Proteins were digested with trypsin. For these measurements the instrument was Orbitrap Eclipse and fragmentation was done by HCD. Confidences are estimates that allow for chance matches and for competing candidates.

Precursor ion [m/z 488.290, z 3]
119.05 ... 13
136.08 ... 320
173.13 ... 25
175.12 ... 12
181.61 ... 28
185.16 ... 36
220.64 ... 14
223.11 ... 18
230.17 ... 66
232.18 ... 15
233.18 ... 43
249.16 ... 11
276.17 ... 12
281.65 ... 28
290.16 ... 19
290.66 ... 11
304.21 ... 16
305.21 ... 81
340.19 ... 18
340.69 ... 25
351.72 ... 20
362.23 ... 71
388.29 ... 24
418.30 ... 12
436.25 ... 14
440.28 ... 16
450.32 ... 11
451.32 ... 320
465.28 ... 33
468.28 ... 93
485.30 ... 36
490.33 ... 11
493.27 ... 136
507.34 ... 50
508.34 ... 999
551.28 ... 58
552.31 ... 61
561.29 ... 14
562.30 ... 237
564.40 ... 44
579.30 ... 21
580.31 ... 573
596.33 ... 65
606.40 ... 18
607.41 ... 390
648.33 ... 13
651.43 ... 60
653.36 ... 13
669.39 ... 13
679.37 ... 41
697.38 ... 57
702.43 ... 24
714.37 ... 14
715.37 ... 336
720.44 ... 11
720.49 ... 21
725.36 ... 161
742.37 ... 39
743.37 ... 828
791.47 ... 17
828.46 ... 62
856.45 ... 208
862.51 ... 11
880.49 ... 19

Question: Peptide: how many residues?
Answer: Its length is 8 residues.

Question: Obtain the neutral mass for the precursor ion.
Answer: The expression (m/z − 1.00728) × 3 evaluates to 1461.848 Da.

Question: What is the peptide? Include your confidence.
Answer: [+304.2071]-GMSYIVGK[+304.2071] - secure, 99%

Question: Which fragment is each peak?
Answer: 136.08 immonium Y, 304.21 y3++, 305.21 tag ion, 362.23 b1, 451.32 y1, 465.28 a2, 490.33 y2-H2O, 493.27 b2, 508.34 y2, 552.31 a3, 562.30 b3-H2O, 580.31 b3, 607.41 y3, 715.37 a4, 720.49 y4, 725.36 b4-H2O, 743.37 b4, 828.46 a5, 856.45 b5